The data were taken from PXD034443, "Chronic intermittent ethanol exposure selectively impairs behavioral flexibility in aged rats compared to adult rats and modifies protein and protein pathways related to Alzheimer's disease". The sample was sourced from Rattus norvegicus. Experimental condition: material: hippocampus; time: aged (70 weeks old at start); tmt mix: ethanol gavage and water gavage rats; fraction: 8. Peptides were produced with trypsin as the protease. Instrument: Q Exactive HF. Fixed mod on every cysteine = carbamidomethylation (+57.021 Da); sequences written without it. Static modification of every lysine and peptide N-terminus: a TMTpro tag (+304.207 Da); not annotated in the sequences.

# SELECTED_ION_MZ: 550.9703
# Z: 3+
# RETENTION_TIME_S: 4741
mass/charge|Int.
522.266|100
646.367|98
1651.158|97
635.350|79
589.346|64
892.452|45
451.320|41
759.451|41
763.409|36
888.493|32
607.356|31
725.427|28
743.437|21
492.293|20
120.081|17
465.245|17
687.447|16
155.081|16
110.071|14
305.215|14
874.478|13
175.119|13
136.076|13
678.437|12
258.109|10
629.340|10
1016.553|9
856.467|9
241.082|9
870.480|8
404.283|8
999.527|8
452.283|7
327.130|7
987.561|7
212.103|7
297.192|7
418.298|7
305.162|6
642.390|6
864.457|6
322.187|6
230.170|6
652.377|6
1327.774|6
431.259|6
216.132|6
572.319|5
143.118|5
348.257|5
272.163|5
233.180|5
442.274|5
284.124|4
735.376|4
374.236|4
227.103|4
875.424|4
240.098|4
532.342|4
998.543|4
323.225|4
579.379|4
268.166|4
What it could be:
1. CGLQELGPGLFR 0.99
Modified residues: only the fixed ones; Calculated mass: 1649.8884 Da; Error: +0.4 ppm; From protein: Reticulon-4 receptor (Rtn4r, Q99M75); Location: 140-151; Organism: Rattus norvegicus; Stretches of unproven order: G9-L10
Fragment annotation: 175.119 y(1), 322.187 y(2), 492.293 y(4), 589.346 y(5), 646.367 y(6), 759.451 y(7), 888.493 y(8), 1016.553 y(9), 465.245 b(1), 522.266 b(2), 635.350 b(3), 763.409 b(4), 892.452 b(5), 305.162 y(2)-NH3, 572.319 y(5)-NH3, 629.340 y(6)-NH3, 870.480 y(8)-H2O, 998.543 y(9)-H2O, 999.527 y(9)-NH3, 875.424 b(5)-NH3, 607.356 a(3), 864.457 a(5), 155.081 int(GP), 212.103 int(GPG), 240.098 int(QE-H2O), 258.109 int(QE), 268.166 int(LGP), 120.081 Imm-F, 305.215 tag ion